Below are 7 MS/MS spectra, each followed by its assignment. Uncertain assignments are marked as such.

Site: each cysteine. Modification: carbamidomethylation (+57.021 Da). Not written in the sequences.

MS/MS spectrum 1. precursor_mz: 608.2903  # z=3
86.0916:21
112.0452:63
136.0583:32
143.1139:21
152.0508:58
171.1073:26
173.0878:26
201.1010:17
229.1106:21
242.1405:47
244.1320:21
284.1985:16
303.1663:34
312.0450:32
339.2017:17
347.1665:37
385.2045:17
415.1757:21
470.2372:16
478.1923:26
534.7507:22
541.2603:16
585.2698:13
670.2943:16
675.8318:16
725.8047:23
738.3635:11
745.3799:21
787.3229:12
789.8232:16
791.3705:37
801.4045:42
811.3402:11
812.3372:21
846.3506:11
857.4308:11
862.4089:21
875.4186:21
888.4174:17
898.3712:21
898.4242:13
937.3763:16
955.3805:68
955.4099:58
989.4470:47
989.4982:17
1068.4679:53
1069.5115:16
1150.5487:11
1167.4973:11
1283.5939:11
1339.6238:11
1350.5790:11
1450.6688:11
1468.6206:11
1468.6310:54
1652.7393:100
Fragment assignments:
811.34 y6
898.37 y7 +S
955.38 y8 +G
478.19 y8 2+
1068.47 y9 +L
670.29 y12 2+ +GDV
1468.62 y13 +E
791.37 y14 2+ +L
1652.74 y15 +A
862.41 y16 2+ +A
937.38 y8-H2O
725.80 y13-H2O 2+
Suggested sequence: VAALEGDVLGSY(ph)QHGAR 99%
Molecular formula: C75H120N23O28P | Backbone bonds with an ion: 9 of 16 | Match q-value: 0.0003

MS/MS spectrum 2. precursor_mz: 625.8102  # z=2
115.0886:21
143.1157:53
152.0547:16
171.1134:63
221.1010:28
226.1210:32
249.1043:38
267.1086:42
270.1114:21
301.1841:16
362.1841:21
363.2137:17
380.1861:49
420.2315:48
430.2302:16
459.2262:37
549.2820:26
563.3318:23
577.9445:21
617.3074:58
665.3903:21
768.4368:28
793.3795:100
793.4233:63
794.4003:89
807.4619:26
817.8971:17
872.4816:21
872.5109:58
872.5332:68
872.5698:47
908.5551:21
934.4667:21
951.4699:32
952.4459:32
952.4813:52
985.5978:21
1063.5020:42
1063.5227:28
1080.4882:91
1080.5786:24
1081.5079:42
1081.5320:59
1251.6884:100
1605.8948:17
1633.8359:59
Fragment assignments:
420.23 y3 +CLK
793.38 y6 +PFE
951.47 y8 +GT
1080.49 y9 +E
171.11 b2 +AV
143.12 a2
Suggested sequence: AVEGTPFECLK 90%
Molecular formula: C55H87N13O18S | Backbone bonds with an ion: 4 of 10 | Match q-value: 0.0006

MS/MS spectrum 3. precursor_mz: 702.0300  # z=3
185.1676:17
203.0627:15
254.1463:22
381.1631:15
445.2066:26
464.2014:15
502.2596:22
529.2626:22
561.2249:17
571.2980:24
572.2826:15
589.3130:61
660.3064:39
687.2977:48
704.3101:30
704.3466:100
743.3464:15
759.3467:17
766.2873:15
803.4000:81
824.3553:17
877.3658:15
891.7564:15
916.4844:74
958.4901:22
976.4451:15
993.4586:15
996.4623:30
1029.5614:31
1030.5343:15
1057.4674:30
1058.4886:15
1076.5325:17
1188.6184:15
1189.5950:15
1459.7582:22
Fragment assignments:
589.31 y5
803.40 y7 +VD
916.48 y8 +L
1029.56 y9 +L
561.22 b6
660.31 b7 +V
976.45 b11
571.30 y5-H2O
572.28 y5-NH3
687.30 y6-NH3
743.35 b8-H2O
Suggested sequence: M(ox)LGADGVTAGSVLLVDSVNNR 90%
Molecular formula: C87H150N26O32S | Backbone bonds with an ion: 7 of 20 | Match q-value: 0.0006

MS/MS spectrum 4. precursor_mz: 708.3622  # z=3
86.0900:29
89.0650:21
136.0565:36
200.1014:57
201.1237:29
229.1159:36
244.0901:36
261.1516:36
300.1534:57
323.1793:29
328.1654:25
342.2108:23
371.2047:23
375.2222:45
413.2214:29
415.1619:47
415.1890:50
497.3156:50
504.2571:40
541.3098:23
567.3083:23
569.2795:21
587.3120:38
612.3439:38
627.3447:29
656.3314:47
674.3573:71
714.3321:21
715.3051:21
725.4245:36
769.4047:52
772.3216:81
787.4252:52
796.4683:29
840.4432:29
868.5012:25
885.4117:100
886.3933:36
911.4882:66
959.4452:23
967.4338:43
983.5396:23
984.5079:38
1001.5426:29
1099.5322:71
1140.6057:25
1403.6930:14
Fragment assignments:
375.22 y3 +DLK
504.26 y4 +E
772.32 y6 +ST(ph)
885.41 y7 +L
200.10 b2 +AQ
497.32 b5 +LLA
612.34 b6 +D
725.42 b7 +L
796.47 b8 +A
911.49 b9 +D
587.31 y5-H3PO4
787.43 y7-H3PO4
967.43 y8-NH3
1001.54 y9-H3PO4
415.19 int. DLAD
Suggested sequence: AQLLADLADLDVLST(ph)EDLK 85%; else AQLLADLADLDVLS(ph)TEDLK 10%
The doubt is over which residue is modified.
Molecular formula: C89H152N21O36P | Backbone bonds with an ion: 10 of 18

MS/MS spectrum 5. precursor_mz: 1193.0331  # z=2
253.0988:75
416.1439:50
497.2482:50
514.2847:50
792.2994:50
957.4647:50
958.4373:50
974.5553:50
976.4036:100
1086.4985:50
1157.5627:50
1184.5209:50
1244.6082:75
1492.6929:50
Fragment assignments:
957.46 y7
1086.50 y8 +E
1492.69 y12
792.30 b6
497.25 y4-NH3
976.40 b16-NH3 2+
1184.52 prec-NH3 2+
Suggested sequence: DYHDNFTTFSAEEWQPQNR 60%

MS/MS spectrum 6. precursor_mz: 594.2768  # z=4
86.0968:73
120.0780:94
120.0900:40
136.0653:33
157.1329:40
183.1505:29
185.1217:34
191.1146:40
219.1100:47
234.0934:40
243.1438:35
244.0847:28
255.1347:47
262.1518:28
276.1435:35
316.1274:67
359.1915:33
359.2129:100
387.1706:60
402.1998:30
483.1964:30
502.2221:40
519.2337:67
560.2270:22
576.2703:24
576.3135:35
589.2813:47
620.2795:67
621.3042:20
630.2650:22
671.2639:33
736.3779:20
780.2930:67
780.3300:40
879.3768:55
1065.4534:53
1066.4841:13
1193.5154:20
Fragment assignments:
262.15 y2 +SR
519.23 y4 +CP
620.28 y5 +T
879.38 y7 +VC
1065.45 y9 +GE
1193.52 y10 +Q
157.13 a2
86.10 Imm-L/I
120.08 Imm-F
Suggested sequence: ALEGFALFAFNQGEVCTCPSR 90%
Molecular formula: C104H156N28O32S2 | Backbone bonds with an ion: 6 of 20 | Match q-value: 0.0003

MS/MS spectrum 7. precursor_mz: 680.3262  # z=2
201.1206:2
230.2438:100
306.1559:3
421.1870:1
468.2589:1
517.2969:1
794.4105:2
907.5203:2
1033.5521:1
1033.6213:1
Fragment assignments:
306.16 y2 +MR
421.19 y3 +D
794.41 y6 +IFI
907.52 y7 +L
1033.55 y9-H3PO4
201.12 a2
Suggested sequence: DLGS(ph)LIFIDMR 90%
Molecular formula: C57H95N14O20PS | Backbone bonds with an ion: 4 of 10 | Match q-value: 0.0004

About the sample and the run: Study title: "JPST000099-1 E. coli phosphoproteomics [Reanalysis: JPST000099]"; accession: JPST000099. The sample originates from Escherichia coli. Protease for the digest: trypsin. The instrument used was TripleTOF 5600.